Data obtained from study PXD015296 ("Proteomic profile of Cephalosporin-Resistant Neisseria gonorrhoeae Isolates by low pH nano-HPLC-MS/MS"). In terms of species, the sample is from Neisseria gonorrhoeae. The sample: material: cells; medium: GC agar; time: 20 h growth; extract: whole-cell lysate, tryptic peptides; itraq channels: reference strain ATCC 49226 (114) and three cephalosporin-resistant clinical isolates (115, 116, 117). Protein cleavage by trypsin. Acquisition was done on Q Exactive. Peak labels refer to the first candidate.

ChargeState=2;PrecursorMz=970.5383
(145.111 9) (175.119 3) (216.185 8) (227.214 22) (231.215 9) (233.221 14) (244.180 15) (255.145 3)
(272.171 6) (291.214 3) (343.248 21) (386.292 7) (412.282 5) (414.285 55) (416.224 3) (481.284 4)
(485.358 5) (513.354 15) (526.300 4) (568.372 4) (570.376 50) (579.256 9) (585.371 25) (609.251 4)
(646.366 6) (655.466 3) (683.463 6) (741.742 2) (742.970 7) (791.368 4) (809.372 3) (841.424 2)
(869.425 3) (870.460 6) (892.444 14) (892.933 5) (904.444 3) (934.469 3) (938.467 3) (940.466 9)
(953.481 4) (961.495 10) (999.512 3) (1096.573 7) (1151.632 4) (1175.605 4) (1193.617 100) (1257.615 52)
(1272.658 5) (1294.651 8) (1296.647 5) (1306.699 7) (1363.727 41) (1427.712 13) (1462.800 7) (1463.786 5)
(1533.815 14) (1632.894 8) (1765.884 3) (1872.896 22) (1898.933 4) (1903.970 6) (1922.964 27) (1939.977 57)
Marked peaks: cleaved tag at 145.111, y1 at 175.119, a1 at 216.185, b1 at 244.180, y2-NH3 at 255.145, y2 at 272.171, b2 at 343.248, a3 at 386.292, b3 at 414.285, a4 at 485.358, b4 at 513.354, b5 at 570.376, y5 at 585.371, a6 at 655.466, b6 at 683.463, y8 at 934.469, y9-CH4SO at 999.512, y10-CH4SO at 1096.573, y11-CH4SO at 1193.617, y11 at 1257.615, y12-CH4SO at 1306.699, y13-CH4SO at 1363.727, y13 at 1427.712, y14-CH4SO at 1462.800, y16-CH4SO at 1632.894
Peptide: [iTRAQ4plex]-VVAVGLPPESM[Oxidation]DLSIPR 99%
Molecular formula: C83[13C]3H146N21[15N]O26S; Precursor error: +2.6 ppm; Explained intensity: 59%; From protein: alcohol dehydrogenase (adhP, Q5F6V3); Observed mass: 1939.062 Da